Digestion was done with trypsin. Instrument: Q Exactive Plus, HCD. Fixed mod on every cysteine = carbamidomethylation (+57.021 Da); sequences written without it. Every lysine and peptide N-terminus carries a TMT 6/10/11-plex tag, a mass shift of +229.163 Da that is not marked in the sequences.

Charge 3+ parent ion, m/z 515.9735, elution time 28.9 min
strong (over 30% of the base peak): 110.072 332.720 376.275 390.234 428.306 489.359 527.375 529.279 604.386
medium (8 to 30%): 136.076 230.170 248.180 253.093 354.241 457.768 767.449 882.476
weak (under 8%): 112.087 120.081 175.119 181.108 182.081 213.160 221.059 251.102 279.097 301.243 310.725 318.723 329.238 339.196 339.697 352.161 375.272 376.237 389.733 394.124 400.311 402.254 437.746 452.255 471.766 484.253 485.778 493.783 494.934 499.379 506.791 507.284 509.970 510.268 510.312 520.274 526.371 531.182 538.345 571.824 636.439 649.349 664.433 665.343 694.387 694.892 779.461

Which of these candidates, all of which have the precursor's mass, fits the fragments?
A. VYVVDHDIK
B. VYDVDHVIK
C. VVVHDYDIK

C = VVVHDYDIK.

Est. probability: 99%
Fragment ions: Imm-H 110.072, Imm-Y 136.076, tag ion 230.170, internal DY-CO 251.102, internal HD 253.093, internal DY 279.097, a1 301.243, b1 329.238, b4^2 332.720, internal VHD 352.161, y1 376.275, b5^2 390.234, internal DYD 394.124, a2 400.311, b2 428.306, b6^2 471.766, y2 489.359, a3 499.379, p-H2O^3 509.970, y6^2 510.268, b7-H2O^2 520.274, b3 527.375, b7^2 529.279, internal HDYD 531.182, y3 604.386, a4 636.439, b4 664.433, y4 767.449, b5 779.461, y5 882.476